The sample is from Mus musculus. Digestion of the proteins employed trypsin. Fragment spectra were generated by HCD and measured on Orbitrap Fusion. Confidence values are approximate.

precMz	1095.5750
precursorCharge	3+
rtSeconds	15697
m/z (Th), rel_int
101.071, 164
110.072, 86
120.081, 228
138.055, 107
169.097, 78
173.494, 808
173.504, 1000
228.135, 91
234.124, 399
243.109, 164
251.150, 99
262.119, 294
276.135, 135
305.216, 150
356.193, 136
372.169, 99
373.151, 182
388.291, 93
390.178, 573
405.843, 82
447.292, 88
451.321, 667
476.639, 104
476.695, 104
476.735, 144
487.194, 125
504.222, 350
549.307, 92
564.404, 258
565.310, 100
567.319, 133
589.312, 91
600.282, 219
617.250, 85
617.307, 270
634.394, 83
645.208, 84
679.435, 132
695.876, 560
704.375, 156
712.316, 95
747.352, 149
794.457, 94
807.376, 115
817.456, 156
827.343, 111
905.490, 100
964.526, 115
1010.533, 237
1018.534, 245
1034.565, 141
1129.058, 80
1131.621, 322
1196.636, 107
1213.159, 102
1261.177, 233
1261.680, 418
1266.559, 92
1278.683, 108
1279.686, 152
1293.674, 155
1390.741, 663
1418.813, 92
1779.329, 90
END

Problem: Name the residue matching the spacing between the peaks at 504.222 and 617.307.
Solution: Gap 113.085: leucine or isoleucine (L/I), residue mass 113.084.

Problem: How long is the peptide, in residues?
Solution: Residue count: 27.

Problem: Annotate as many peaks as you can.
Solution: 101.071 [imm. Q], 110.072 [imm. H], 120.081 [imm. F], 228.135 [NI internal], 234.124 [a2], 243.109 [QN internal], 251.150 [LH internal], 262.119 [b2], 276.135 [FQ internal], 305.216 [tag ion], 356.193 [QNI internal], 372.169 [b3-18], 373.151 [b3-17], 390.178 [b3], 451.321 [y1], 487.194 [b4-17], 504.222 [b4], 564.404 [y2], 567.319 [PPSATL internal], 589.312 [a5], 600.282 [b5-17], 617.307 [b5], 679.435 [y3], 695.876 [y10^2], 747.352 [b6-17], 794.457 [y4], 905.490 [y5-18], 1010.533 [y6], 1034.565 [y16^2], 1196.636 [y8], 1261.177 [y21^2], 1261.680 [y21^2 13C], 1390.741 [y10]

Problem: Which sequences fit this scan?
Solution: NFQNIFPPSATLHLSNIPPSVSEDDLK(tmtpro)
Probability: 99%

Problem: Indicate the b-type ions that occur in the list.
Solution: b2, b3, b4 and b5.

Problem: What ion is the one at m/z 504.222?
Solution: The ion b4 accounts for m/z 504.222: the first 4 residues (NFQN), charge 1+.

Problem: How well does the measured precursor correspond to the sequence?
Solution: Calculated m/z: 1095.5756; error: -0.5 ppm.

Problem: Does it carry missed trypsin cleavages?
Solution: Zero.